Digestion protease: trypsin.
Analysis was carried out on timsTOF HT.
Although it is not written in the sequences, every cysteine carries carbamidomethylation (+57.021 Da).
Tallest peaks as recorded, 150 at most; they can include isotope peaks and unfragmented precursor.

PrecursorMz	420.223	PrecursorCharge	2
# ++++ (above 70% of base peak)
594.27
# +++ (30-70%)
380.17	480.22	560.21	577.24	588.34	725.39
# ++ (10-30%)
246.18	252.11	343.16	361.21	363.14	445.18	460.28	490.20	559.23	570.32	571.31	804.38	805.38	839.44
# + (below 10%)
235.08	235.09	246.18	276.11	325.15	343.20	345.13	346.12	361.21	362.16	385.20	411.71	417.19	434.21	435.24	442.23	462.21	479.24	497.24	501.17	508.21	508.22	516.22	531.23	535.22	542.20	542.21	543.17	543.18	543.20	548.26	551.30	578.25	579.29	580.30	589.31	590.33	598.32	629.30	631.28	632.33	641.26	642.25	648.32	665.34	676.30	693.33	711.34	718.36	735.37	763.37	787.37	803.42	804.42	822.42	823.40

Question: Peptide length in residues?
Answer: Length: 7 residues.

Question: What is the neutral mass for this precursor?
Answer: First m/z − 1.00728, then × 2: 838.431 Da.

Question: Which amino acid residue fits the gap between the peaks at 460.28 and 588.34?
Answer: Spacing 128.06 -> glutamine (Q), residue mass 128.06.

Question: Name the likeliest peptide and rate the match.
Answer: NHQVDVK - 99%

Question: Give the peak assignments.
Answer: b2-NH3 = 235.08 | y2 = 246.18 | b2 = 252.11 | int(QVD) = 343.16 | y3-H2O = 343.20 | y3 = 361.21 | b3-H2O = 362.16 | b3-NH3 = 363.14 | b3 = 380.17 | p-NH3++ = 411.71 | int(QVDV) = 442.23 | y4 = 460.28 | b4-NH3 = 462.21 | b4 = 479.24 | int(HQVD) = 480.22 | y5-H2O = 570.32 | y5-NH3 = 571.31 | b5-NH3 = 577.24 | y5 = 588.34 | b5 = 594.27 | a6 = 665.34 | b6-NH3 = 676.30 | b6 = 693.33 | y6 = 725.39 | p = 839.44

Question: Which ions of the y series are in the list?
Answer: y2, y3, y4, y5 and y6.

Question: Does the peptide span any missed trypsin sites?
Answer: None were missed.